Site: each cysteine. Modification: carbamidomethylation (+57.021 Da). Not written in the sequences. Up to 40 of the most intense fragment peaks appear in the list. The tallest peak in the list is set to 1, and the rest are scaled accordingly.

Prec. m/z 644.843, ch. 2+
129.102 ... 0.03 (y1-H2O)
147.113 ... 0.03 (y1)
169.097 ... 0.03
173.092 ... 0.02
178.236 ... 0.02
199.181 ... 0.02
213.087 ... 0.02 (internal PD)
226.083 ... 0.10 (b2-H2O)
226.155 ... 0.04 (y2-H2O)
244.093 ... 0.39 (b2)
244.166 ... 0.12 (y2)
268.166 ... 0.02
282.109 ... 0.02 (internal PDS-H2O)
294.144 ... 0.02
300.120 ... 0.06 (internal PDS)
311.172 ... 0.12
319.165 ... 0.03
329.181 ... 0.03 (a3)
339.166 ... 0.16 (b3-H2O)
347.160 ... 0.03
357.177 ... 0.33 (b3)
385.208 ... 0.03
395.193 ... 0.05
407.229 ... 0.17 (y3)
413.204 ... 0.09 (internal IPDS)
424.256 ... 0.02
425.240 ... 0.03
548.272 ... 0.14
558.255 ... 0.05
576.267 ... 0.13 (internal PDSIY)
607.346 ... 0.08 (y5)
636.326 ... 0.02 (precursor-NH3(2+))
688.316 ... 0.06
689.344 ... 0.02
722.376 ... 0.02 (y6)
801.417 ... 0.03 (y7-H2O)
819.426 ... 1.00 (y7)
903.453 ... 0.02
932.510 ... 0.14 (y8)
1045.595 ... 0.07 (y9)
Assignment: ENLIPDSIYPK
ID confidence: 0.99
Also possible: nothing close
Modifications: none | Formula: C59H93N13O19 | Theoretical neutral mass: 1287.6711 Da | Explained intensity: 81% | Bond coverage: 8 of 10

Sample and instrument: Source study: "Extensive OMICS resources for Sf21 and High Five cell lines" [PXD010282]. The study's record names Spodoptera frugiperda and Trichoplusia ni. Experimental condition: strain: High Five; material: cells; extract: tryptic peptides, high pH reversed-phase prefractionated; method: MaxQuant Andromeda peak list, HCD FTMS. Proteins were digested with trypsin. The peak lists were processed by MaxQuant, which moves fragments of known charge to their 1+ m/z.